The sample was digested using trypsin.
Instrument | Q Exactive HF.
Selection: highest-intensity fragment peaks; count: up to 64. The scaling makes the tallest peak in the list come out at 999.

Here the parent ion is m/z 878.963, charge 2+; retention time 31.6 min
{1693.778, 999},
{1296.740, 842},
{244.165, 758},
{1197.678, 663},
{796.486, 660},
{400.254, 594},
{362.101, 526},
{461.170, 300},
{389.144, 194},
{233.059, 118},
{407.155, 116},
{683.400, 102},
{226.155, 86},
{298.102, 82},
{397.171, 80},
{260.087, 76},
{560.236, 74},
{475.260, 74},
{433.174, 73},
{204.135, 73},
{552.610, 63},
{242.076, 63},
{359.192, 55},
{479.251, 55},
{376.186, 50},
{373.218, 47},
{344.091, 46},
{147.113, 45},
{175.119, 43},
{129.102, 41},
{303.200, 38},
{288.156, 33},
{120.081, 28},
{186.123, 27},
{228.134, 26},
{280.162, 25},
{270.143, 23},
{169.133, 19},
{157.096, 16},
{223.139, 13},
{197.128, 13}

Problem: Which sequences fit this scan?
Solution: {"[Formyl]-GM[Oxidation]EVVDTGKPLSVPVGK": "90%"}

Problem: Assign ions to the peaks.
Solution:
129.102 y1-H2O
147.113 y1
157.096 int(VG)
169.133 int(VP-CO)
186.123 y2-H2O
197.128 int(VP)
204.135 y2
226.155 int(KP)
233.059 b2
298.102 b3-CH4SO
303.200 y3
344.091 b3-H2O
362.101 b3
397.171 b4-CH4SO
400.254 y4
433.174 a4
461.170 b4
560.236 b5
796.486 y8
1197.678 y12
1296.740 y13

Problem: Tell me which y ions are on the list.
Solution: y1, y2, y3, y4, y8, y12 and y13.